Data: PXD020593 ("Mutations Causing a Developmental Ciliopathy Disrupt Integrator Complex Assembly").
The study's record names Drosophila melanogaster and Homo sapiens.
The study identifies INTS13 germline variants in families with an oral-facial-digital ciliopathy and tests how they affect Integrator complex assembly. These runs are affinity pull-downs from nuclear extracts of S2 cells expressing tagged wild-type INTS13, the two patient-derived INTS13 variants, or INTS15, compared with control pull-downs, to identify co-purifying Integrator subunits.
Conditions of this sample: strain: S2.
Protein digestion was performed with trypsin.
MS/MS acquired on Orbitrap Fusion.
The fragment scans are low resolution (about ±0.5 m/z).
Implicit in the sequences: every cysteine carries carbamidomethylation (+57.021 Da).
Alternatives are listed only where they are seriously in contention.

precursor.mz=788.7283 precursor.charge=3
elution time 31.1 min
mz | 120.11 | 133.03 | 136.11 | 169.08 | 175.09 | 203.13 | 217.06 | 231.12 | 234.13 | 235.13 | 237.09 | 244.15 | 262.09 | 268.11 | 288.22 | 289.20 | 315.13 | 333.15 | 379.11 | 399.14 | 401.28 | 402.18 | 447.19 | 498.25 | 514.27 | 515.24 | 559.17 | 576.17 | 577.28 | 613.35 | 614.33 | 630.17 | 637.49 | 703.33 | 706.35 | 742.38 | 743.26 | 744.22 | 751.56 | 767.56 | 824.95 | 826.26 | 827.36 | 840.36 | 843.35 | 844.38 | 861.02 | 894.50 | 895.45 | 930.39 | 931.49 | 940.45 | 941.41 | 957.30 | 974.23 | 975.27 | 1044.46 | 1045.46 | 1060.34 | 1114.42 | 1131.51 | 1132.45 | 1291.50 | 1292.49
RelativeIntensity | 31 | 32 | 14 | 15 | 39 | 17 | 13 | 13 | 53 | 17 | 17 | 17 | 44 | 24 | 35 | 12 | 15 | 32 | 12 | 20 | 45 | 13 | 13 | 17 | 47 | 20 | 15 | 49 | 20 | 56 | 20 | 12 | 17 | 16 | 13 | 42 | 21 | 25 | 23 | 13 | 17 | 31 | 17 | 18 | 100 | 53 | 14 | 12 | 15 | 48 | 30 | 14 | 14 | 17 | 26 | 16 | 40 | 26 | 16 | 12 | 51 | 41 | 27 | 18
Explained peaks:
immonium F: 120.11
y1: 175.09
a2: 234.13
b2-H2O: 244.15
b2: 262.09
y2: 288.22
b3-H2O: 315.13
b3: 333.15
y3: 401.28
y3+i: 402.18
b4: 447.19
y4: 514.27
y4+i: 515.24
b5-NH3: 559.17
b5: 576.17
b5+i: 577.28
y5: 613.35
y5+i: 614.33
y6: 742.38
y6+i: 743.26
b7: 744.22
b8-NH3 or y7-NH3: 826.26
y7 or b8: 843.35
y16(2+): 895.45
y8: 930.39
y8+i: 931.49
b9-NH3: 957.30
b9: 974.23
b9+i: 975.27
y9: 1044.46
y9+i: 1045.46
y10: 1131.51
y10+i: 1132.45
y11: 1291.50
y11+i: 1292.49
Best match: NFANEPAVMVCSNSTEVLLLR (confidence 0.99)
Calculated mass: 2363.1614 Da
Precursor mass error: +0.7 ppm
Explained intensity: 69%